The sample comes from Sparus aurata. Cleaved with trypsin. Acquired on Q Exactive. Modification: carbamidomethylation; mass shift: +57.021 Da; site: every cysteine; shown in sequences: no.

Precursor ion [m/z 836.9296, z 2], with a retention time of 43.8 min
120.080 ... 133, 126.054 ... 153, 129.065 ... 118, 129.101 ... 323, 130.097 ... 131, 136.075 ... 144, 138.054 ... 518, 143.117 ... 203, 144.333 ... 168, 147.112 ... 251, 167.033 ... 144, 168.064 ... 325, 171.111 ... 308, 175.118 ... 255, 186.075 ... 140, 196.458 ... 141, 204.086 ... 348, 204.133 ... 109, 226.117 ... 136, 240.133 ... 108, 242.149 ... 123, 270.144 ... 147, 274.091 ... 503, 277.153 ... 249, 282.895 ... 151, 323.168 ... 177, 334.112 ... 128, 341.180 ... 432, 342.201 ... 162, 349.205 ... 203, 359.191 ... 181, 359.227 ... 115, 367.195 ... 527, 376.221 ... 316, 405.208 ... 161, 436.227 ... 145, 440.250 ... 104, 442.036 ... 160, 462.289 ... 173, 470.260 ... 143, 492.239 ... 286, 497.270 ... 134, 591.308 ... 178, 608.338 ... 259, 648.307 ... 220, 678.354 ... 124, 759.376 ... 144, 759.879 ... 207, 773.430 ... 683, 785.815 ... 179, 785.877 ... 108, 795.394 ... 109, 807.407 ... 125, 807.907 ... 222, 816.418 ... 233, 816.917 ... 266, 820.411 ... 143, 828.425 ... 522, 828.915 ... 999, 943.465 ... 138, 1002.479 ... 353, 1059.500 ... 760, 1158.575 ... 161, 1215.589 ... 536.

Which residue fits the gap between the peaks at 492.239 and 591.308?
The difference is 99.069, which corresponds to valine (V), residue mass 99.068.

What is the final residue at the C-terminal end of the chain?
The residue is lysine (K).

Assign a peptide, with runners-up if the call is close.
1. AVTSVGVGPANEVSGSNK (98%)

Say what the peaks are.
129.10,y1-H2O
143.12,a2
147.11,y1
171.11,b2
226.12,internal-GPA
341.18,b4-H2O
359.19,b4
405.21,y4
440.25,b5-H2O
492.24,y5
497.27,b6-H2O
591.31,y6
1002.48,y10
1059.50,y11
1158.58,y12
1215.59,y13